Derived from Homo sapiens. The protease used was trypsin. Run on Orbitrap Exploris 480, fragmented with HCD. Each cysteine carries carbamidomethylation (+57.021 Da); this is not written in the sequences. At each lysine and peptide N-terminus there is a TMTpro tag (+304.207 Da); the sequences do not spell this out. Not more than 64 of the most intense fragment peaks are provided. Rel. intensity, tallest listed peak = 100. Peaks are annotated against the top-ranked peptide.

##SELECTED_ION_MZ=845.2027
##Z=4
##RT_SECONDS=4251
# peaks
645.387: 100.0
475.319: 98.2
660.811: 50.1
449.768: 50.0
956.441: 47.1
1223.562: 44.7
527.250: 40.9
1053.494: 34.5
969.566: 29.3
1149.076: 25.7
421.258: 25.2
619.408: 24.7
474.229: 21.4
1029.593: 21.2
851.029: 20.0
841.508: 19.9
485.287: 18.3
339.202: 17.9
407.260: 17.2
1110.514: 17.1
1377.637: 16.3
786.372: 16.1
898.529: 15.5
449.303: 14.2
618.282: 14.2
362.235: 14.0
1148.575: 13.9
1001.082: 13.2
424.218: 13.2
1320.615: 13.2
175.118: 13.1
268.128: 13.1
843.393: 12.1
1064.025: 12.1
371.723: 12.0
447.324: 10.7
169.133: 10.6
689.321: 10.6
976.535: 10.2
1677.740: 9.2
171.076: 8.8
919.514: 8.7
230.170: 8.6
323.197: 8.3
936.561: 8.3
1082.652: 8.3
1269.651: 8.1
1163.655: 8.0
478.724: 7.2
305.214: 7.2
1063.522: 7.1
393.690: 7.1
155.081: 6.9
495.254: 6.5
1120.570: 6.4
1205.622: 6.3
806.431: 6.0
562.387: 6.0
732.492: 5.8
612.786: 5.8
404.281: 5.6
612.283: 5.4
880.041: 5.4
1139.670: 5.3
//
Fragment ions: 155.081 = internal GP; 171.076 = internal P[+15.9949]G; 175.118 = y1; 268.128 = internal P[+15.9949]GP; 305.214 = cleaved tag; 362.235 = b1; 393.690 = y8^2; 424.218 = internal P[+15.9949]GPVG; 447.324 = a2; 474.229 = y4; 475.319 = b2; 478.724 = y10^2; 495.254 = internal P[+15.9949]GPVGA; 527.250 = y11^2; 612.283 = y13^2; 612.786 = y13^2 isotope; 618.282 = y6; 645.387 = b4; 689.321 = y7; 786.372 = y8; 841.508 = b6; 843.393 = y9; 898.529 = b7; 956.441 = y10; 969.566 = b8; 1053.494 = y11; 1063.522 = y19^2; 1064.025 = y19^2 isotope; 1082.652 = b9; 1110.514 = y12; 1139.670 = b10; 1148.575 = y21^2; 1149.076 = y21^2 isotope; 1223.562 = y13
Proposed peptides:
1. GLP[+15.9949]GPVGALGLKGNEGP[+15.9949]P[+15.9949]GPP[+15.9949]GPAGSP[+15.9949]GER (75%)
Observed mass: 3376.782 Da